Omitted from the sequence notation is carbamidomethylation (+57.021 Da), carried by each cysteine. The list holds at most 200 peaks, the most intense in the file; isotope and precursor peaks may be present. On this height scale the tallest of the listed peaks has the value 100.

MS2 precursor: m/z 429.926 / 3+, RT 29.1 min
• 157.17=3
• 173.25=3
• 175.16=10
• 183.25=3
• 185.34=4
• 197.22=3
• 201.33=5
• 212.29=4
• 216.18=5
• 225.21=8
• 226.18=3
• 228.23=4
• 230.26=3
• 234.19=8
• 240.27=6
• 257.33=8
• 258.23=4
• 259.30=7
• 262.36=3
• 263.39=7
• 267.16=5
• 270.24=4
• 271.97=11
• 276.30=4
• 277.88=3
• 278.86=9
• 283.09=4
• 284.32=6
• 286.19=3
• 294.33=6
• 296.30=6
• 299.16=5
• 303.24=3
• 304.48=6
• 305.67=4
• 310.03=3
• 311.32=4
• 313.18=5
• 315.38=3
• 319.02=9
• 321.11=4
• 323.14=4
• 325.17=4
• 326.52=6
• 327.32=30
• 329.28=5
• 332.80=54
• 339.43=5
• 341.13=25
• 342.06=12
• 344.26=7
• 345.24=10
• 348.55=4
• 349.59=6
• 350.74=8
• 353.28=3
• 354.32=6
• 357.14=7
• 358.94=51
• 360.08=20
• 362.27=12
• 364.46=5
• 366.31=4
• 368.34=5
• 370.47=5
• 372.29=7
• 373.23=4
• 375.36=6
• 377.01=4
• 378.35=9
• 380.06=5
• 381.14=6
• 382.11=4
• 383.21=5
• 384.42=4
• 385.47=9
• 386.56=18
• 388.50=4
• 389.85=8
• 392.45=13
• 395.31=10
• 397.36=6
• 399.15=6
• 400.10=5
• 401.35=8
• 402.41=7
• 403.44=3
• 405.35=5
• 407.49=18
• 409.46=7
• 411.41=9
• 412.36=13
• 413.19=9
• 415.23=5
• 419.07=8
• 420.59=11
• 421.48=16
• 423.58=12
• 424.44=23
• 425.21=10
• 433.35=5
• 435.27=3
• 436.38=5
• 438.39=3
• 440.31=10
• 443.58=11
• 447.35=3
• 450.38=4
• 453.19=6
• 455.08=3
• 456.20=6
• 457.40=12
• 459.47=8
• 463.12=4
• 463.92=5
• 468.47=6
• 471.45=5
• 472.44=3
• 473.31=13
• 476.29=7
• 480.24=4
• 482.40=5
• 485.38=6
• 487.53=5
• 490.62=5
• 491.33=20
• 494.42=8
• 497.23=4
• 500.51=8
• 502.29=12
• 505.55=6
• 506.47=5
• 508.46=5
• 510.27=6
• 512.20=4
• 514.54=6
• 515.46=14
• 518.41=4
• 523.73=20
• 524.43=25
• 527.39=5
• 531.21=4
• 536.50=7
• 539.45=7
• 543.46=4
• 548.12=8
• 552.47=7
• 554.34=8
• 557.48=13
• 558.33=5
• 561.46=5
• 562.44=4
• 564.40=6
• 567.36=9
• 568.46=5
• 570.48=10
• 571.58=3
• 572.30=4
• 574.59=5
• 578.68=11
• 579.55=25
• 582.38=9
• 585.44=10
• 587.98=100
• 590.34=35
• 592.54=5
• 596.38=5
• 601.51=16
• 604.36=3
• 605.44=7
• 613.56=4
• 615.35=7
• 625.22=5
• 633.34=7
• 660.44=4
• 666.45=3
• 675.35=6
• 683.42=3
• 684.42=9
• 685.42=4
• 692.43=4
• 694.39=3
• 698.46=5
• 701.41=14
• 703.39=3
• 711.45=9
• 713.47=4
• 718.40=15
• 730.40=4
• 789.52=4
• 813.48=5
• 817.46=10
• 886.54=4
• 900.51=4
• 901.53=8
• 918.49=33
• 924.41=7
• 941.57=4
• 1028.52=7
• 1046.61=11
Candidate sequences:
1. IKKTVQVEQSK | 99%
Formula: C56H102N16O18
Bonds covered: 9 of 10
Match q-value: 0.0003
Source protein: Septin (SEPTIN7, A0ABM5GQE5)
Species: Pogona vitticeps
Observed mass: 1286.756 Da
Residues whose order the peaks leave open: S10-K11
Assigned peaks: b2-NH3 225.21 | y2 234.19 | y3-NH3 345.24 | y3 362.27 | b4 471.45 | y4 491.33 | y9²⁺ 523.73 | b5 570.48 | b5 M+1 571.58 | y10²⁺ 587.98 | y5 590.34 | b6 698.46 | y6-NH3 701.41 | y6 718.40 | y7 817.46 | y8-NH3 901.53 | y8 918.49 | y9 1046.61

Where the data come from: The sample was sourced from Pogona vitticeps. Enzymatic digestion was performed using trypsin. Run on Orbitrap Fusion Lumos. Fragment tolerance: 0.5 m/z.